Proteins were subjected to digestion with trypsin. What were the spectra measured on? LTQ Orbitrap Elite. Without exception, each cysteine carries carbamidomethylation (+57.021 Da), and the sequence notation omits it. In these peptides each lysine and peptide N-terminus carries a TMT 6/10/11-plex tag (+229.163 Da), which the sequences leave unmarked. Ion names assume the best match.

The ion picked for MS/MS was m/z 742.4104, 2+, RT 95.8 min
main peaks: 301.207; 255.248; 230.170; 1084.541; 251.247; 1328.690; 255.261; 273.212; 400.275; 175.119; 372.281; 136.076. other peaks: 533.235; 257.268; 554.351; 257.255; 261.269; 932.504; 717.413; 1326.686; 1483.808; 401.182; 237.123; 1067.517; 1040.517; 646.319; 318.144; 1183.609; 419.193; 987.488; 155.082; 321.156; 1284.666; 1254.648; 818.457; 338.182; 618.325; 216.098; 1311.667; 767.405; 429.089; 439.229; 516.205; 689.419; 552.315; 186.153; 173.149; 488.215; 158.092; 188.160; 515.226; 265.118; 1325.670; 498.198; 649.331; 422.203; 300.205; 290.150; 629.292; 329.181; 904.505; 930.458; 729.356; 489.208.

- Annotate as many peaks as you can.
  m/z 175.119: y1+ +R
m/z 338.182: y2+ +Y
m/z 439.229: y3+ +T
m/z 552.315: y4+ +I
m/z 767.405: y6+ +TN
m/z 930.458: y7+ +Y
m/z 987.488: y8+ +G
m/z 1084.541: y9+ +P
m/z 1183.609: y10+ +V
m/z 301.207: b1+ +A
m/z 400.275: b2+ +V
m/z 554.351: b4+ +PG
m/z 717.413: b5+ +Y
m/z 818.457: b6+ +T
m/z 932.504: b7+ +N
m/z 158.092: y1-NH3+
m/z 321.156: y2-NH3+
m/z 422.203: y3-NH3+
m/z 649.331: y5-NH3+
m/z 1067.517: y9-NH3+
m/z 273.212: a1+
m/z 372.281: a2+
m/z 689.419: a5+
m/z 904.505: a7+
m/z 1483.808: parent+
m/z 155.082: int PG
m/z 216.098: int TN
m/z 237.123: int YT-CO
m/z 265.118: int YT
m/z 318.144: int PGY
m/z 329.181: int TNI
m/z 419.193: int PGYT
m/z 533.235: int PGYTN
m/z 646.319: int PGYTNI
m/z 136.076: Y immonium
m/z 230.170: intact tag

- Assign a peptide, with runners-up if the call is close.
  1. AVPGYTNITYR	0.99

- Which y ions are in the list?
  y1, y2, y3, y4, y6, y7, y8, y9 and y10.

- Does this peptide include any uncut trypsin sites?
  Missed sites: 0.

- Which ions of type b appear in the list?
  b1, b2, b4, b5, b6 and b7.